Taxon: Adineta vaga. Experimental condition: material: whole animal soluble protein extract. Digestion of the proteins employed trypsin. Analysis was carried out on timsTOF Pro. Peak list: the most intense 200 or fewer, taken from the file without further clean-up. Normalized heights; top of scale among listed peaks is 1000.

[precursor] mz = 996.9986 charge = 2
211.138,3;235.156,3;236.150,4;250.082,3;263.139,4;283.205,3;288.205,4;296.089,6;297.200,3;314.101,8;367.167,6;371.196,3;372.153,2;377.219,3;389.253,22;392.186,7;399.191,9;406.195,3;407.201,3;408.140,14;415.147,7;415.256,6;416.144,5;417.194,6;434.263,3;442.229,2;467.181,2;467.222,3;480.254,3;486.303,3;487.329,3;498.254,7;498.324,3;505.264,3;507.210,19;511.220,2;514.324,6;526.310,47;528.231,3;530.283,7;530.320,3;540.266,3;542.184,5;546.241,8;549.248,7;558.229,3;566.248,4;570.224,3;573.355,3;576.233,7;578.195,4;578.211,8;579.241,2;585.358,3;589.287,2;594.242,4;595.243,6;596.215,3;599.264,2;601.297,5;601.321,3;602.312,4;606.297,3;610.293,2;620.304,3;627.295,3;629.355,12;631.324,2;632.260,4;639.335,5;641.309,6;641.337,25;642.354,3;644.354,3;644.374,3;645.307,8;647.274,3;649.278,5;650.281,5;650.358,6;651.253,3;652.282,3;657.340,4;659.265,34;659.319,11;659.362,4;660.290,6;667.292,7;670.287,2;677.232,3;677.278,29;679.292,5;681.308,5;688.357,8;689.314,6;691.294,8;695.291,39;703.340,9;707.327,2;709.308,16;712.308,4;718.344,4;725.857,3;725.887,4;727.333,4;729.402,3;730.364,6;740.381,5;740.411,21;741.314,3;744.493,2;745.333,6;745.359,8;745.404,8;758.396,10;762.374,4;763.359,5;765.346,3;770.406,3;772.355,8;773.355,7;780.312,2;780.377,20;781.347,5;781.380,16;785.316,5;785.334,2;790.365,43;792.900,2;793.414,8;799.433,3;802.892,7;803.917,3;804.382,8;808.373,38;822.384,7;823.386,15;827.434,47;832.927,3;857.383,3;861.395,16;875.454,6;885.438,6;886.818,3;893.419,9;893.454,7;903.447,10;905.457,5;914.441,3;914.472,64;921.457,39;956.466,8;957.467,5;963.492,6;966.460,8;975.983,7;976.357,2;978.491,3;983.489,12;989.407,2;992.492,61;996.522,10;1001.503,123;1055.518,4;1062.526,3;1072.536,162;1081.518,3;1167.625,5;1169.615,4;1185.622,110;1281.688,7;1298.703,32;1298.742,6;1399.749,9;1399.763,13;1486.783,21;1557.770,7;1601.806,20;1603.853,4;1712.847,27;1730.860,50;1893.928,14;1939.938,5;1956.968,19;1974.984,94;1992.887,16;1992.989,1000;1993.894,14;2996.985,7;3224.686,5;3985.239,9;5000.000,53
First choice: VYEDSTLLASSSVDHTIR (0.99)
Mods: none
Calculated mass: 1991.9800 Da
Bonds covered: 16 of 17
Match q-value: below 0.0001
Precursor neutral mass: 1991.983 Da
Order not fixed by the main ion series: I17-R18
Peak annotations: 1992.989 (precursor) | 1072.536 (y10) | 1001.503 (y9) | 1185.622 (y11) | 914.472 (y8) | 992.492 (b9) | 1730.860 (y16) | 526.310 (y4) | 827.434 (y7) | 790.365 (b7-H2O) | 695.291 (b6) | 921.457 (b8) | 808.373 (b7) | 1298.703 (y12) | 677.278 (b6-H2O) | 1712.847 (y16-H2O) | 641.337 (y5) | 389.253 (y3) | 740.411 (y6) | 1486.783 (y14) | 1601.806 (y15) | 780.377 (a7) | 507.210 (b4) | 781.380 (a7 iso1) | 408.140 (int(YED)) | 1893.928 (y17) | 1399.763 (y13) | 983.489 (y9-H2O) | 903.447 (b8-H2O) | 576.233 (b5-H2O) | 667.292 (a6) | 392.186 (b3) | 1281.688 (y12-NH3) | 415.256 (int(STLL)) | 1167.625 (y11-H2O) | 566.248 (a5) | 1055.518 (y10-NH3) | 288.205 (y2) | 594.242 (b5) | 263.139 (b2) | 467.222 (int(DHTI)) | 792.900 (y15-NH3++)